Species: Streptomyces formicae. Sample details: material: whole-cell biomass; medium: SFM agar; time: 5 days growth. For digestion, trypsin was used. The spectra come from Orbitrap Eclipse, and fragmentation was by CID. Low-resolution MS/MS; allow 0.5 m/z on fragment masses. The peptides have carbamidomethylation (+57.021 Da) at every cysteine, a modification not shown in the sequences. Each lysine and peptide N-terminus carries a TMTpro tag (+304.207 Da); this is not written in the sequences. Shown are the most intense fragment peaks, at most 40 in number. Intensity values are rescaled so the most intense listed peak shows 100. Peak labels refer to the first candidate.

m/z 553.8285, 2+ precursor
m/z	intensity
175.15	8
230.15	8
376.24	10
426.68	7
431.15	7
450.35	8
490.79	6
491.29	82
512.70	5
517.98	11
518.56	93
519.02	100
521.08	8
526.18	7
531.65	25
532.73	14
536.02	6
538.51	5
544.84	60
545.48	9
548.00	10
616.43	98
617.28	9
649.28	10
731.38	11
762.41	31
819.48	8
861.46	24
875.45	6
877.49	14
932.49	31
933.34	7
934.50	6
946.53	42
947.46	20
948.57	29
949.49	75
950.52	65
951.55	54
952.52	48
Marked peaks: [(175.15, "y1"), (230.15, "y4^2+"), (376.24, "b1"), (491.29, "b2"), (544.84, "parent-H2O^2+"), (616.43, "y6"), (617.28, "y6 13C"), (649.28, "b4"), (731.38, "y7"), (762.41, "b5"), (861.46, "b6"), (932.49, "b7"), (933.34, "b7 13C")]
Candidate: ADGTIVAR
Certainty: 0.99
Alternative assignments: n/a
Modifications: only the fixed ones
Matched intensity: 36%
Bond coverage: 6 of 7
Source protein: Carbohydrate kinase, FGGY (KY5_7963, A0A291QMN3)
Taxon: Streptomyces formicae
Precursor neutral mass: 1105.642 Da
Order not fixed by the main ion series: G3-T4